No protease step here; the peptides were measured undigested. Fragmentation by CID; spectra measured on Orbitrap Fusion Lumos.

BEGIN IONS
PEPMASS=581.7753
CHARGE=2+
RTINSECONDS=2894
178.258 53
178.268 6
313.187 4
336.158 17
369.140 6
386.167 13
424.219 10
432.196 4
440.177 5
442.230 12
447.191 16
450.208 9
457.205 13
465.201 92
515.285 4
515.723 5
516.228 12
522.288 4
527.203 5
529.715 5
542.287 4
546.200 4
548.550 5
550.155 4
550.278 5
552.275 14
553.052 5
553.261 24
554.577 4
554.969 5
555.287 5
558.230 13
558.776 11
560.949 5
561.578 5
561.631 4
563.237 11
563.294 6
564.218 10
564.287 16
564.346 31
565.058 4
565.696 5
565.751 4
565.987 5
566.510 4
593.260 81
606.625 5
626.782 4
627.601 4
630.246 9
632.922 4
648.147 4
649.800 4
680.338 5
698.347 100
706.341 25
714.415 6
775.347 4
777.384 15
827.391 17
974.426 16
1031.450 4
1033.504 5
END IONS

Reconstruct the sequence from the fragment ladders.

For the precursor at m/z 581.7753 in charge state 2+, the neutral mass is 1161.536 Da.

y ladder, starting at 19.018 for water plus a proton, read from the C-terminus:
y ion 336.158: +317.140 = a gap of unknown composition
y ion 465.201: +129.043 = E
y ion 593.260: +128.059 = Q
y ion 706.341: +113.081 = L/I
y ion 777.384: +71.043 = A
MH+ - last y ion: 385.16 = a gap of unknown composition

b series from the N-terminal end, starting value H+ (1.007):
b ion 386.167: +385.160 = a gap of unknown composition
b ion 457.205: +71.038 = A
b ion 698.347: +241.142 = possibly L/I + Q
b ion 827.391: +129.044 = E
b ion 974.426: +147.035 = M(+15.99)
b ion 1031.450: +57.024 = G
What remains between the final b ion and the whole peptide (MH+, less water)? 113.08 = L/I

Reading, N- to C-terminus: {385.160}ALQEM(ox)GL (unresolved stretches are given as masses). Each L may be isoleucine.

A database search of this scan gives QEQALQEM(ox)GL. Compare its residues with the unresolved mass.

The gap of 385.160 is QEQ, calculated 385.160.
The peptide's calculated mass is 1161.534 Da.

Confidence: 0.99
Annotation:
- 313.19: int QAL
- 336.16: y3
- 369.14: b3-17
- 386.17: b3
- 440.18: b4-17
- 442.23: int EQAL
- 447.19: y4-18
- 457.21: b4
- 465.20: y4
- 552.28: b5-18
- 553.26: b5-17
- 593.26: y5
- 680.34: b6-18
- 698.35: b6
- 706.34: y6
- 777.38: y7
- 827.39: b7
- 974.43: b8
- 1031.45: b9